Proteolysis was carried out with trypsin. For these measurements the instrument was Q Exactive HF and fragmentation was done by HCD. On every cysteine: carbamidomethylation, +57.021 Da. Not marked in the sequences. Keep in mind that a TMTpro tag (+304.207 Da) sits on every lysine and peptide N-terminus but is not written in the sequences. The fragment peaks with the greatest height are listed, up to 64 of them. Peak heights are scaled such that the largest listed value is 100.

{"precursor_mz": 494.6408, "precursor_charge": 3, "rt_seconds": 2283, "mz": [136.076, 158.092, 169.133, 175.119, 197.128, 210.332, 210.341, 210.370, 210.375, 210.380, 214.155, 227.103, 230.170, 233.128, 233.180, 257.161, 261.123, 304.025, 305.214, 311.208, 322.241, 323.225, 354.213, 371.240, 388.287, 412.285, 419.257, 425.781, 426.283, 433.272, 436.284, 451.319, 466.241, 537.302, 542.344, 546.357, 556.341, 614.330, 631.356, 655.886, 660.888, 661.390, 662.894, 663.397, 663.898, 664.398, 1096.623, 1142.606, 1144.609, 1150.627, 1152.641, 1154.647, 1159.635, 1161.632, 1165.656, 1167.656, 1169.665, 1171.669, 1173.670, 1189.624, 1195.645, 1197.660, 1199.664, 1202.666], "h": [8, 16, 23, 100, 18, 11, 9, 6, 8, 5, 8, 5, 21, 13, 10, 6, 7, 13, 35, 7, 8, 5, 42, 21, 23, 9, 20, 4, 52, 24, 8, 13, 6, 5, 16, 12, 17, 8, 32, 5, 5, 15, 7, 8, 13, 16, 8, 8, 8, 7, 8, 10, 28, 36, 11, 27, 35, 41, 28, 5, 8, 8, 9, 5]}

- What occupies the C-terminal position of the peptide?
  That is arginine (R).

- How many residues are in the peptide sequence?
  7 residues in total.

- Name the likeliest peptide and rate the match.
  NKPYPVR
Estimated confidence: strong

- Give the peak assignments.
  175.119,y1
371.240,y3
631.356,y5
419.257,b1
426.283,b2^2
556.341,b4^2
158.092,y1-NH3
257.161,y2-NH3
354.213,y3-NH3
614.330,y5-NH3
136.076,imm(Y)
305.214,tag ion